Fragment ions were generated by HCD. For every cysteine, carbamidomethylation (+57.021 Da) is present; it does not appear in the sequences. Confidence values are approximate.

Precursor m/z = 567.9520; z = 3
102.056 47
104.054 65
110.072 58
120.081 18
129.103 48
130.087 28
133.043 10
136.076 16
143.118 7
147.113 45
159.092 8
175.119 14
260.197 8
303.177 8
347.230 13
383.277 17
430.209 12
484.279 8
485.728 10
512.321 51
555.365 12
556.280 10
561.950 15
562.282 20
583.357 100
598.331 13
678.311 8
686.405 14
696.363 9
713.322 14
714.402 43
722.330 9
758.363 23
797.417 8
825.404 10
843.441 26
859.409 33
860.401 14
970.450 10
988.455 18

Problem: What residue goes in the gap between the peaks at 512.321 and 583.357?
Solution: Taking the difference yields 71.036, in agreement with alanine (A), residue mass 71.037.

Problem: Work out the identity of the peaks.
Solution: 147.113 is y_1 +K, 260.197 is y_2 +L, 347.230 is y_3 +S, 598.331 is y_5 +NH, 758.363 is y_6 +C, 859.409 is y_7 +T, 430.209 is y_7^2, 988.455 is y_8 +E, 383.277 is b_3 +RLL, 512.321 is b_4 +E, 583.357 is b_5 +A, 714.402 is b_6 +M, 843.441 is b_7 +E, 678.311 is b_11^2, 129.103 is y_1-18, 130.087 is y_1-17, 970.450 is y_8-18, 485.728 is y_8-18^2, 713.322 is b_12-17^2, 555.365 is a_5, 686.405 is a_6, 561.950 is parent-18^3, 562.282 is parent-17^3, 102.056 is immonium E, 104.054 is immonium M, 110.072 is immonium H, 133.043 is immonium C(cam)

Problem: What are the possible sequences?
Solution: RLLEAMETCNHSLK
ID confidence: 99%

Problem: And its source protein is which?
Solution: 5'-3' exoribonuclease 1 (XRN1, Q8IZH2), residues 573 to 586.

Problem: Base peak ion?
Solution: The m/z 583.357 peak is b_5, meaning the first 5 residues (RLLEA), charge 1+.

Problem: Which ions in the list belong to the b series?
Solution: b3, b4, b5, b6, b7 and b11.

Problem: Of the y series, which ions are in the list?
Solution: y1, y2, y3, y5, y6, y7 and y8.